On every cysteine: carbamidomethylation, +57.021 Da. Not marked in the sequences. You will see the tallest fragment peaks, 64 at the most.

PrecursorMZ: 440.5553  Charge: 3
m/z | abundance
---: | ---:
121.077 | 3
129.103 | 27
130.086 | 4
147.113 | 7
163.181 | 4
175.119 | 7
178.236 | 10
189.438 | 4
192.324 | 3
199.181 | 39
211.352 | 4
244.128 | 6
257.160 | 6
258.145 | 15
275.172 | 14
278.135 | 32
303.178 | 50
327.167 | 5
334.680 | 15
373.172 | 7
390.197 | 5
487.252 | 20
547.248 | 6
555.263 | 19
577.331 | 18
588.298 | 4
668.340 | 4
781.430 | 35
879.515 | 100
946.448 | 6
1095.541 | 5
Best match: LLM[Oxidation]DDKTPDQK
Conf.: secure, 99%
Competing matches: n/a
Mods: oxidation on M3
Monoisotopic mass: 1318.6439 Da
Error: +0.2 ppm
Matched intensity: 35%
Cleavages seen: 7 of 10
Protein match: Serine/threonine-protein phosphatase 4 regulatory subunit 3 isoform X1 (LOC113499109, A0A7E5W3S9)
Observed mass: 1318.644 Da
Annotation: [(129.103, "y1-H2O"), (130.086, "y1-NH3"), (147.113, "y1"), (199.181, "a2"), (244.128, "y4^2+"), (257.160, "y2-H2O"), (258.145, "y2-NH3"), (275.172, "y2"), (373.172, "y3-NH3"), (390.197, "y3"), (487.252, "y4"), (547.248, "y9^2+"), (588.298, "y5"), (946.448, "y8")]

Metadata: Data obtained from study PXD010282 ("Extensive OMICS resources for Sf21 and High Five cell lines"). Species listed for the study: Spodoptera frugiperda and Trichoplusia ni. Recorded for this sample: strain: High Five; material: cells; extract: tryptic peptides, high pH reversed-phase prefractionated; method: MaxQuant Andromeda peak list, HCD FTMS. Protein cleavage by trypsin. Fragments with a clear isotope pattern were recalculated as singly charged ions.